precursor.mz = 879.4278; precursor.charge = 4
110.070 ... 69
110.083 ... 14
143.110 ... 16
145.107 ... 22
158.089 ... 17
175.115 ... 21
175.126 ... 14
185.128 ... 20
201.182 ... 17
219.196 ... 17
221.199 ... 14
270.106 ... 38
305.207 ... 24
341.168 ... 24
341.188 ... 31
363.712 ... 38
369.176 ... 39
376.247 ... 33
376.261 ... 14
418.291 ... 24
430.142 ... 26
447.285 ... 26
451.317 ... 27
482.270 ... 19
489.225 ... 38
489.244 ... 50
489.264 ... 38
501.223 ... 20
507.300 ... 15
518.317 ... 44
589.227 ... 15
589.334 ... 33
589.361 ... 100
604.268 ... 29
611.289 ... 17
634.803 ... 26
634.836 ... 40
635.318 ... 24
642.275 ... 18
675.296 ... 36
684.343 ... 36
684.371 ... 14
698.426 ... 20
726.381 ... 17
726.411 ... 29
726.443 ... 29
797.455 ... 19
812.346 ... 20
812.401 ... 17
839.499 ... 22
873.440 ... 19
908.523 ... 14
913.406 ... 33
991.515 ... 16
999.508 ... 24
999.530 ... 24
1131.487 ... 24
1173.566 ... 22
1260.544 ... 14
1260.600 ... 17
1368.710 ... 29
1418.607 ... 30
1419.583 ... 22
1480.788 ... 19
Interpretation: (itraq8)-AAAAHLC(cam)PGDVILAIDGFGTESMTHADAQDR
Confidence in the match: very high
Modifications: an iTRAQ 8-plex tag on the N-terminus and carbamidomethylation on C7
Monoisotopic mass: 3513.6924 Da
Precursor mass error: -2.9 ppm
From protein: PDZ and LIM domain protein 3 (PDLIM3, A0ABI7X2V7)
Protein positions: 38-68
Taxon: Felis catus
Peak labels:
589.361: b4
110.070: Imm-H
489.244: y4
518.317: b3
369.176: internal PGDV
270.106: internal PGD
363.712: b5++
675.296: y6
684.343: b11++
376.247: b1
913.406: y8
1418.607: y13
604.268: y5
726.411: b5
447.285: b2
999.530: b7
1131.487: y10
839.499: b6
698.426: a5
185.128: internal LA
797.455: b13++
1480.788: b12
158.089: y1-NH3
1260.544: y11

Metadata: Derived from Felis catus. Sample details: time: 7 days post-infection. Proteolysis was carried out with trypsin. Measurements were performed with TripleTOF 5600 as the instrument.